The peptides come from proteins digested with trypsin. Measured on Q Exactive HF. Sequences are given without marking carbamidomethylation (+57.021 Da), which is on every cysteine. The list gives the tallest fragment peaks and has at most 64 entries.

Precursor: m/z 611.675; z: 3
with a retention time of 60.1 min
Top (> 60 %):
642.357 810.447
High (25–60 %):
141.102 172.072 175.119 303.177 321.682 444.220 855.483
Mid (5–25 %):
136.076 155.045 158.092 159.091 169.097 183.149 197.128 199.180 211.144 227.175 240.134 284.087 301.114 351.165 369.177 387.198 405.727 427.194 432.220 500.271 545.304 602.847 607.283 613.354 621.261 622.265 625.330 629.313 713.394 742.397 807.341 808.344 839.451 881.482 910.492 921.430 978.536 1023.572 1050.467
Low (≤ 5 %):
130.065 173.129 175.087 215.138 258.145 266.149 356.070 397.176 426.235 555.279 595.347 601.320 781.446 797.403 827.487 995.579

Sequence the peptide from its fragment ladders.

The uncharged mass of the precursor at m/z 611.675 (3+) is 1832.003 Da.

For the y series, read from the C-terminus and start from water plus a proton (19.018):
y1 175.119: +156.101 = R
y2 303.177: +128.058 = Q
y3 432.220: +129.043 = E
y4 545.304: +113.084 = L/I
y5 642.357: +97.053 = P
y6 713.394: +71.037 = A
y7 810.447: +97.053 = P
y8 881.482: +71.035 = A
y9 978.536: +97.054 = P
MH+ - last y ion: 854.47 = a stretch that the mass alone does not identify

b series, N-terminal residue first, counted from a proton (1.007):
b2 227.175: +226.168 = a mass that would fit L/I + L/I
b(n) 613.354: +386.179 = a stretch that the mass alone does not identify
b(n) 742.397: +129.043 = E
b(n) 855.483: +113.086 = L/I
b(n) 1023.572: +168.089 = tentatively A + P, order unknown

Partial sequence: (226.168 Da)(386.179 Da)ELPAPAPLEQR. Mass does not tell L from I, so L stands for either.

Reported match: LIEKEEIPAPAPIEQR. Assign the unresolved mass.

LI accounts for the 226.168 gap (calc. 226.168).
EKE accounts for the 386.179 gap (calc. 386.180).
Peptide mass: 1832.004 Da (calculated).

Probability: 99%
Interpreted peaks:
* 141.102 = internal PA-CO
* 158.092 = y1-NH3
* 169.097 = internal PA
* 175.119 = y1
* 183.149 = internal IP-CO
* 199.180 = a2
* 211.144 = internal IP
* 227.175 = b2
* 240.134 = internal APA
* 258.145 = internal EK
* 266.149 = internal PAP
* 303.177 = y2
* 321.682 = y5^2+
* 405.727 = y7^2+
* 432.220 = y3
* 500.271 = internal IEKE
* 545.304 = y4
* 595.347 = b5-H2O
* 613.354 = b5
* 625.330 = y5-NH3
* 642.357 = y5
* 713.394 = y6
* 742.397 = b6
* 810.447 = y7
* 827.487 = a7
* 855.483 = b7
* 881.482 = y8
* 978.536 = y9
* 995.579 = a9
* 1023.572 = b9